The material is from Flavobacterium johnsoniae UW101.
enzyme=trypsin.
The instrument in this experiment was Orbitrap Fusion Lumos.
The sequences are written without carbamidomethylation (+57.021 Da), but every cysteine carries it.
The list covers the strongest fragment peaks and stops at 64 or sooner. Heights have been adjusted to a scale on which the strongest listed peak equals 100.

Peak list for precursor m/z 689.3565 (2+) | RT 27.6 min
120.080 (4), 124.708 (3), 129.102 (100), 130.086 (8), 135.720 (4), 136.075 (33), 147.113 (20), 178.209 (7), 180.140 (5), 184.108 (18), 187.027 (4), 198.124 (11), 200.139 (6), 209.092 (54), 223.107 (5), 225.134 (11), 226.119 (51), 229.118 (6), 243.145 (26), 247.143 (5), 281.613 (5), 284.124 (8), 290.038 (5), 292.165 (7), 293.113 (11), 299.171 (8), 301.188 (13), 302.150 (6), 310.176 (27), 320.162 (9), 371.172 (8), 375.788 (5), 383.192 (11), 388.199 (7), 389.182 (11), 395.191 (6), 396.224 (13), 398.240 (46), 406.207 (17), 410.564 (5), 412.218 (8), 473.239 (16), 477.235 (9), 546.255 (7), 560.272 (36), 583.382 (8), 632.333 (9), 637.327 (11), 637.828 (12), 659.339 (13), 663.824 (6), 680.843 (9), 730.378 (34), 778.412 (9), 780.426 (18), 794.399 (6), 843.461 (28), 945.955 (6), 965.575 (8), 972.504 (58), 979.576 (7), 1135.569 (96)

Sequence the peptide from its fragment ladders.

The uncharged mass of the precursor at m/z 689.3565 (2+) is 1376.698 Da.

With water plus a proton (19.018) as the starting point, the y ladder from the C-terminus reads:
y1 147.113: +128.095 = K
y2 310.176: +163.063 = Y
y3 473.239: +163.063 = Y
y4 560.272: +87.033 = S
y5 659.339: +99.067 = V
y6 730.378: +71.039 = A
y7 843.461: +113.083 = L/I
y8 972.504: +129.043 = E
y9 1135.569: +163.065 = Y
What remains between the final y ion and the whole peptide (MH+)? 242.14 = a gap that may be E + L/I, or K + N (this step gives no order)

With a proton (1.007) as the starting point, the b ladder from the N-terminus reads:
b2 243.145: +242.138 = a gap that may be E + L/I, or K + N (this step gives no order)
b3 406.207: +163.062 = Y

So far the sequence reads <242.138>YELAVSYYK, with masses in place of the unread parts. L = Leu or Ile.

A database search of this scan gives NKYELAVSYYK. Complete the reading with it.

Gap 242.138 -> NK (242.138)
The peptide's calculated mass is 1376.698 Da.

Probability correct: 0.99
Ions assigned: y1-H2O = 129.102 | y9 = 1135.569 | y8 = 972.504 | b2-NH3 = 226.119 | y4 = 560.272 | y6 = 730.378 | imm(Y) = 136.075 | y7 = 843.461 | y2 = 310.176 | b2 = 243.145 | y1 = 147.113 | b3 = 406.207 | y3 = 473.239 | y5 = 659.339 | int YE = 293.113 | b2-H2O = 225.134 | b3-NH3 = 389.182 | int YELA = 477.235 | y10^2 = 632.333 | p-NH3^2 = 680.843 | y1-NH3 = 130.086 | b3-H2O = 388.199 | y2-H2O = 292.165